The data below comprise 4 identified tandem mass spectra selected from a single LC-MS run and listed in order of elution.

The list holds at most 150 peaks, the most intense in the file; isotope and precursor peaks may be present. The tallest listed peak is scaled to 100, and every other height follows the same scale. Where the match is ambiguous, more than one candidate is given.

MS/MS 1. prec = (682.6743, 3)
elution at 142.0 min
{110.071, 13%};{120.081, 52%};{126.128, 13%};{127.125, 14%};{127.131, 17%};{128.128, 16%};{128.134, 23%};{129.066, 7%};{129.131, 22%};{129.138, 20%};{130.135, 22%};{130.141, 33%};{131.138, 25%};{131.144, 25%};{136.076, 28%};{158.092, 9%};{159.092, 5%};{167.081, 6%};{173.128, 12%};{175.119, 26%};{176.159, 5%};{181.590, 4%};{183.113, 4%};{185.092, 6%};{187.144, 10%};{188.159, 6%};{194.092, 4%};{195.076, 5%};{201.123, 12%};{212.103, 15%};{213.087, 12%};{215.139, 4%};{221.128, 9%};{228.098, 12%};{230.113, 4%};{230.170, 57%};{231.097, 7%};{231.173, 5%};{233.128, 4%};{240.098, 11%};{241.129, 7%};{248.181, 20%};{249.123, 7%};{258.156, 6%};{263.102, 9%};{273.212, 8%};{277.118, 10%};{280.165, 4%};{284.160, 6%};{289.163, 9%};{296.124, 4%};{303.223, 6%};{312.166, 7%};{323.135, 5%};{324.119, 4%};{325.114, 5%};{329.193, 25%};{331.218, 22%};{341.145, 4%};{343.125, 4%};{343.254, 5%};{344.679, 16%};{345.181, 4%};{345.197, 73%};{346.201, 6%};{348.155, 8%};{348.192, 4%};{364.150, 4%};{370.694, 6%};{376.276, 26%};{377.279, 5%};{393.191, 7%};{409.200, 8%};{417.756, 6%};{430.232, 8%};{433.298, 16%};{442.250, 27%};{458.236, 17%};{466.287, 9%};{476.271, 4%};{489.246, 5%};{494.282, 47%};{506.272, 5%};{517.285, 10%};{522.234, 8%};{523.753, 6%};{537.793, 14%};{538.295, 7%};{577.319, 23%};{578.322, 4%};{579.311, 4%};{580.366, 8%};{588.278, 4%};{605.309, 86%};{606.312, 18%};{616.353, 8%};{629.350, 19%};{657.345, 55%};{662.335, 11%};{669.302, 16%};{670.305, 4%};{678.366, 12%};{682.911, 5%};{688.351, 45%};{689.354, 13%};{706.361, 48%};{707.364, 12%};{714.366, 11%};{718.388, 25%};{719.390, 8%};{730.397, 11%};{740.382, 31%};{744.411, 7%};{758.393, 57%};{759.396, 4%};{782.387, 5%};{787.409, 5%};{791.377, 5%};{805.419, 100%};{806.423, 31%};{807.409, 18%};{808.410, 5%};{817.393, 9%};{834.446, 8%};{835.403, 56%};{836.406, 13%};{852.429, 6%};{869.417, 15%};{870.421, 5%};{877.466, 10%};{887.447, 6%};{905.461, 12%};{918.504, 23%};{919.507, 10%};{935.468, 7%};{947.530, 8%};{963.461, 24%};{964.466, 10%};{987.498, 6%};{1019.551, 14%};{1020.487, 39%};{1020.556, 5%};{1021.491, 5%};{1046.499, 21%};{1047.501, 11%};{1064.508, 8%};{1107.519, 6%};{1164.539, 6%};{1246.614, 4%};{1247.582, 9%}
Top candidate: [+229.1629]-DPYTEQTISLFEAM[+15.9949]R
How sure: 0.99
Competing matches: n/a
Calculated monoisotopic mass: 2044.9978 Da
Matched intensity: 60%
Bonds covered: 13 of 14
Order taken from the database: A13-M14
Assignments: F immonium at 120.081, reporter ion at 126.128, reporter ion at 127.125, reporter ion at 127.131, reporter ion at 128.128, reporter ion at 128.134, reporter ion at 129.131, reporter ion at 129.138, reporter ion at 130.135, reporter ion at 130.141, reporter ion at 131.138, reporter ion at 131.144, Y immonium at 136.076, y1-NH3 at 158.092, y1 at 175.119, cleaved tag at 230.170, cleaved tag iso1 at 231.173, y2-CH4SO at 258.156, y3-CH4SO at 329.193, b1 at 345.197, b1 iso1 at 346.201, internal FEA at 348.155, internal SLF at 348.192, y3 at 393.191, internal QTIS at 430.232, b2 at 442.250, y4-CH4SO at 458.236, y4 at 522.234, a3 at 577.319, a3 iso1 at 578.322, b3 at 605.309, b3 iso1 at 606.312, y5 at 669.302, y5 iso1 at 670.305, a4 at 678.366, b4-H2O at 688.351, b4-H2O iso1 at 689.354, b4 at 706.361, b4 iso1 at 707.364, y6-CH4SO at 718.388, y6-CH4SO iso1 at 719.390, y6 at 782.387, y7-CH4SO at 805.419, y7-CH4SO iso1 at 806.423, a5 at 807.409, a5 iso1 at 808.410, b5-H2O at 817.393, b5 at 835.403, b5 iso1 at 836.406, y7 at 869.417, y7 iso1 at 870.421, y8-CH4SO at 918.504, y8-CH4SO iso1 at 919.507, a6 at 935.468, b6 at 963.461, b6 iso1 at 964.466, y9-CH4SO at 1019.551, y9-CH4SO iso1 at 1020.556, b7-H2O at 1046.499, b7-H2O iso1 at 1047.501, b7 at 1064.508, b9-H2O at 1246.614

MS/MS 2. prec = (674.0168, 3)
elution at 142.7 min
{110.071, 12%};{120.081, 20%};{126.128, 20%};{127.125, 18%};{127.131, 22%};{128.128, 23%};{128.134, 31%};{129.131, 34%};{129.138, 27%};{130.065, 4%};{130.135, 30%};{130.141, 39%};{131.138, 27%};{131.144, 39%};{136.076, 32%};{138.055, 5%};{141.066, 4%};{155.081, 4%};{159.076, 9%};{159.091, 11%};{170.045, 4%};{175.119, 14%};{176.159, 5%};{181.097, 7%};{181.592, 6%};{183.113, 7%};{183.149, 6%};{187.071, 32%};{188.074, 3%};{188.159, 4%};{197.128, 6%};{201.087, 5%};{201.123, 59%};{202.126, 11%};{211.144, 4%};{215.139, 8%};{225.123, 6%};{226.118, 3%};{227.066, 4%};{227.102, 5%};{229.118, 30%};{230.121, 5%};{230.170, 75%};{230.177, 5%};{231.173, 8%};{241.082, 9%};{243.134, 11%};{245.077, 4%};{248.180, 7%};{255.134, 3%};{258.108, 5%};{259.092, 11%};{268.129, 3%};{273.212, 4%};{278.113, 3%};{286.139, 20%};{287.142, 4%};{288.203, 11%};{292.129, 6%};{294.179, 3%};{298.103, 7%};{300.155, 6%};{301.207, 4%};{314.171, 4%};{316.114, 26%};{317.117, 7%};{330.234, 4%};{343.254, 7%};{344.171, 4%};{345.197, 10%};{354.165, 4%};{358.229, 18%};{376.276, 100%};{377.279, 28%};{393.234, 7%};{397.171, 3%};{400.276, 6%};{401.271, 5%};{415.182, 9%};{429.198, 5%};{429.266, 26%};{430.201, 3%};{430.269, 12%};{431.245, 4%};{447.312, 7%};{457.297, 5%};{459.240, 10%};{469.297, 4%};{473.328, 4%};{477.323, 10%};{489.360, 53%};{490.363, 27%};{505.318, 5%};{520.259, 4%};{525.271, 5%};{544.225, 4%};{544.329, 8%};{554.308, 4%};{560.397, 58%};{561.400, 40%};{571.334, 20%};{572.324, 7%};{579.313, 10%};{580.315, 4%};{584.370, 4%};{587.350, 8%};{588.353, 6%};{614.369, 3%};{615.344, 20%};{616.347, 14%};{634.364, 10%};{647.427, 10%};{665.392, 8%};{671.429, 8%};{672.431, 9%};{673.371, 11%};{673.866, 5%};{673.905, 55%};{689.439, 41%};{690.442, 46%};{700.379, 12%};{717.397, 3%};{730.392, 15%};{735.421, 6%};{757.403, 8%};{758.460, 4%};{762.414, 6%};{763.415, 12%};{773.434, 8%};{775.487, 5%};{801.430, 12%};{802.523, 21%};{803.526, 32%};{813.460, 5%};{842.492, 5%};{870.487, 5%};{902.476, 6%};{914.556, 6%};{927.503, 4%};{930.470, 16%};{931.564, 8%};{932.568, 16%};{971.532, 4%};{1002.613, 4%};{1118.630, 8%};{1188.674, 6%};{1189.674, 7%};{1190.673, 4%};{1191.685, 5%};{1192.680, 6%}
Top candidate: [+229.1629]-INTDGAEYNIEPLWR
How sure: 0.90
Competing matches: n/a
Calculated monoisotopic mass: 2019.0264 Da
Matched intensity: 29%
Bonds covered: 10 of 14
Order taken from the database: T3-G5, P12-W14
Assignments: reporter ion at 126.128, reporter ion at 127.125, reporter ion at 127.131, reporter ion at 128.128, reporter ion at 128.134, reporter ion at 129.131, reporter ion at 129.138, reporter ion at 130.135, reporter ion at 130.141, reporter ion at 131.138, reporter ion at 131.144, Y immonium at 136.076, W immonium at 159.091, y1 at 175.119, cleaved tag at 230.170, cleaved tag iso1 at 231.173, b1 at 343.254, y2-NH3 at 344.171, b2 at 457.297, y4-NH3 at 554.308, y4 at 571.334, y5 at 700.379, b5 at 730.392, a6 at 773.434, b6 at 801.430, y6 at 813.460, a7 at 902.476, y7 at 927.503, b7 at 930.470

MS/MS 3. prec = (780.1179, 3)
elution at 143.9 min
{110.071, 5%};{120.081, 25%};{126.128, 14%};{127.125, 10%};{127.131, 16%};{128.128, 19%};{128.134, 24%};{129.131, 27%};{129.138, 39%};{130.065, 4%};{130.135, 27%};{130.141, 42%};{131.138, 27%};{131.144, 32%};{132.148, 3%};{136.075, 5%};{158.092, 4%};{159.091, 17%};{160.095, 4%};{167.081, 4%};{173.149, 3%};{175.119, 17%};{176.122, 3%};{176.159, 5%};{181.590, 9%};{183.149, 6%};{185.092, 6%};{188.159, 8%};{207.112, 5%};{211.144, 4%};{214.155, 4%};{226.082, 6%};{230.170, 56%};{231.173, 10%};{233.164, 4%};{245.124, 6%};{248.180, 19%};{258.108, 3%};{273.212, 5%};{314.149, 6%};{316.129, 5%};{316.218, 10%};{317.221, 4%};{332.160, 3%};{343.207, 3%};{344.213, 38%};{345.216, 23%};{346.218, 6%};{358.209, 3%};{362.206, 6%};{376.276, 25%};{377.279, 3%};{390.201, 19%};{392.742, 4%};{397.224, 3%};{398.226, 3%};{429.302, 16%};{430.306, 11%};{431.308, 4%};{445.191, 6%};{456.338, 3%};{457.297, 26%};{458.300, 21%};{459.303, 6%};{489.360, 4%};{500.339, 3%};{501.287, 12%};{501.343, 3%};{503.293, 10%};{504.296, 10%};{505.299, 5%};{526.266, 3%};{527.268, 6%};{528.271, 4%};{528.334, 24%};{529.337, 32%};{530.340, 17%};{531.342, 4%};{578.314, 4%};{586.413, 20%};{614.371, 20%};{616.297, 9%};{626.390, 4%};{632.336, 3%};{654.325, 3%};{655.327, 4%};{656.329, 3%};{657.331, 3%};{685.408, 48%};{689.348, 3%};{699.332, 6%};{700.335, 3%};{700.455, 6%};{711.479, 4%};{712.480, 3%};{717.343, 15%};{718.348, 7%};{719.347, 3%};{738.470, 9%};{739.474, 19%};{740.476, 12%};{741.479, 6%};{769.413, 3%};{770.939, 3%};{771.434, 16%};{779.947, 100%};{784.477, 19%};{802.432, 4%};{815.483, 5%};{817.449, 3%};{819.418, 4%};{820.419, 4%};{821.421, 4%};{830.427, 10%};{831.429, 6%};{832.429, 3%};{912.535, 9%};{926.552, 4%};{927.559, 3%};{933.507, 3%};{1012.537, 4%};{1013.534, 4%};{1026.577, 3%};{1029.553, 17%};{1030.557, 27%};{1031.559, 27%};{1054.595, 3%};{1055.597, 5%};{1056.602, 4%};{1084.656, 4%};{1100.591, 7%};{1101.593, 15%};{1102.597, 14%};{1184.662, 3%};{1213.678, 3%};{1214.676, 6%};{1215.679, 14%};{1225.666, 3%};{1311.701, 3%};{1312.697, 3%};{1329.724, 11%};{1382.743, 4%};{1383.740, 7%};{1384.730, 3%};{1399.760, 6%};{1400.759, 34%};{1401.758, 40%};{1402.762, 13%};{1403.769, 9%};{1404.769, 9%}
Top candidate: [+229.1629]-AAELAVQNEVGLVDNPLK[+229.1629]
How sure: 0.99
Competing matches: n/a
Calculated monoisotopic mass: 2337.3310 Da
Matched intensity: 33%
Bonds covered: 13 of 17
Order taken from the database: A1-E3, E9-V10, L12-V13
Assignments: reporter ion at 126.128, reporter ion at 127.125, reporter ion at 127.131, reporter ion at 128.128, reporter ion at 128.134, reporter ion at 129.131, reporter ion at 129.138, reporter ion at 130.135, reporter ion at 130.141, reporter ion at 131.138, reporter ion at 131.144, reporter ion iso1 at 132.148, cleaved tag at 230.170, cleaved tag iso1 at 231.173, a1 at 273.212, y1 at 376.276, y1 iso1 at 377.279, y2 at 489.360, b3 at 501.287, y3 at 586.413, b4 at 614.371, b5 at 685.408, y4 at 700.455, b6 at 784.477, y5 at 815.483, b7 at 912.535, b8 at 1026.577, y8 at 1084.656, b11 at 1311.701, b11 iso1 at 1312.697

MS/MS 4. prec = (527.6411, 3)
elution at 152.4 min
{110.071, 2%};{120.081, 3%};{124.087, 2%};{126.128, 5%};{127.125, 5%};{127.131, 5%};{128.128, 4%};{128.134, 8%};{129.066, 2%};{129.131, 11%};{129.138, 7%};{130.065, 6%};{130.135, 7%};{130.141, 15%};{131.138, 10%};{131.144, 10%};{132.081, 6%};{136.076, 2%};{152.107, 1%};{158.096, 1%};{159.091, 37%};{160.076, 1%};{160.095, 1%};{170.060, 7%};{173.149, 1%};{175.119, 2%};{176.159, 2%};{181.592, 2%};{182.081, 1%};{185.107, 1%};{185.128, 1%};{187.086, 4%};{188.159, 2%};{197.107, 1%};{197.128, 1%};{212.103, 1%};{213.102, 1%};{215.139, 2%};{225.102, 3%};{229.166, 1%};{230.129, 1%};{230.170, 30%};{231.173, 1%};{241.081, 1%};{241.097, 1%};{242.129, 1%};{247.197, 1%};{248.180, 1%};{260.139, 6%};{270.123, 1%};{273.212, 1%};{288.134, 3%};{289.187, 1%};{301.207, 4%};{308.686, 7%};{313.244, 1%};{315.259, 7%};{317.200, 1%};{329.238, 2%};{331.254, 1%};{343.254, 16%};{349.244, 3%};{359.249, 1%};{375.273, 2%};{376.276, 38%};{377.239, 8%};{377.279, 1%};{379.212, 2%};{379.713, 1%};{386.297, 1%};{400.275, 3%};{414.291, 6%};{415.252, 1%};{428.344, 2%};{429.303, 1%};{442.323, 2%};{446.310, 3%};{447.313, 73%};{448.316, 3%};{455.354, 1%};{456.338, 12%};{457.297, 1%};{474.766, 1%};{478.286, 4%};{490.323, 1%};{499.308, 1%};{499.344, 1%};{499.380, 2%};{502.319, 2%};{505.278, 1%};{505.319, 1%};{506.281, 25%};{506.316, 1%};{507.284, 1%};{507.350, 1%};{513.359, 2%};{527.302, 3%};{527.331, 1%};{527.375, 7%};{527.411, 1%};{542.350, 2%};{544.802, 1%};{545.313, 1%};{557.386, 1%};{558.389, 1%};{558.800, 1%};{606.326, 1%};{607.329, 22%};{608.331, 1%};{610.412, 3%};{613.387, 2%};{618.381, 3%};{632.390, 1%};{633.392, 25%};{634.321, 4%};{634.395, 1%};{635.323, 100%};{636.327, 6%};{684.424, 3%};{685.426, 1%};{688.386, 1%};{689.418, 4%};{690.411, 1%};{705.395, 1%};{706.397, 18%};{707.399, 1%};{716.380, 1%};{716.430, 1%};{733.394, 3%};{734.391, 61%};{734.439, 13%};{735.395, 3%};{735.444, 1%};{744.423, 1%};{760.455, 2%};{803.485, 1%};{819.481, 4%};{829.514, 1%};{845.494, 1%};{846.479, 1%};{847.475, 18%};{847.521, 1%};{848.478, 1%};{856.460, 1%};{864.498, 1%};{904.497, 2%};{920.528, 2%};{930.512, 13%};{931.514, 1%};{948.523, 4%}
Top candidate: [+229.1629]-FEEVLTWAK[+229.1629]
How sure: 0.99
Competing matches: n/a
Calculated monoisotopic mass: 1579.9016 Da
Matched intensity: 77%
Bonds covered: 8 of 8
Order taken from the database: none
Assignments: F immonium at 120.081, reporter ion at 126.128, reporter ion at 127.125, reporter ion at 127.131, reporter ion at 128.128, reporter ion at 128.134, reporter ion at 129.131, reporter ion at 129.138, reporter ion at 130.135, reporter ion at 130.141, reporter ion at 131.138, reporter ion at 131.144, W immonium at 159.091, W immonium iso1 at 160.095, internal LT-H2O at 197.128, internal LT at 215.139, cleaved tag at 230.170, cleaved tag iso1 at 231.173, internal TW-CO at 260.139, internal TW-H2O at 270.123, internal TW at 288.134, y3-NH3++ at 308.686, y3++ at 317.200, a1 at 349.244, y1-NH3 at 359.249, y1 at 376.276, b1 at 377.239, y1 iso1 at 377.279, y2-H2O at 429.303, y2 at 447.313, y2 iso1 at 448.316, a2 at 478.286, b2 at 506.281, b2 iso1 at 507.284, a3 at 607.329, a3 iso1 at 608.331, y3 at 633.392, y3 iso1 at 634.395, b3 at 635.323, b3 iso1 at 636.327, a4 at 706.397, a4 iso1 at 707.399, b4-H2O at 716.380, y4-H2O at 716.430, b4 at 734.391, y4 at 734.439, b4 iso1 at 735.395, y4 iso1 at 735.444, a5 at 819.481, y5-H2O at 829.514, b5 at 847.475, y5 at 847.521, b5 iso1 at 848.478, a6 at 920.528, b6-H2O at 930.512, b6-H2O iso1 at 931.514, b6 at 948.523

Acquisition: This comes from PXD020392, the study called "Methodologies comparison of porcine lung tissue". Material from Sus scrofa domesticus was analysed. The study compares lung proteomes of control pigs and pigs that breathed hydrogen sulfide, using this as a test case for MS2, SPS-MS3 and real-time-search MS3 acquisition of TMT-labelled peptides. All conditions are pooled in one TMT 11-plex, so each run holds a mix of control and H2S samples and differs only in acquisition method. The protein sample was treated with trypsin for digestion. For these measurements the instrument was Orbitrap Fusion Lumos and fragmentation was done by HCD.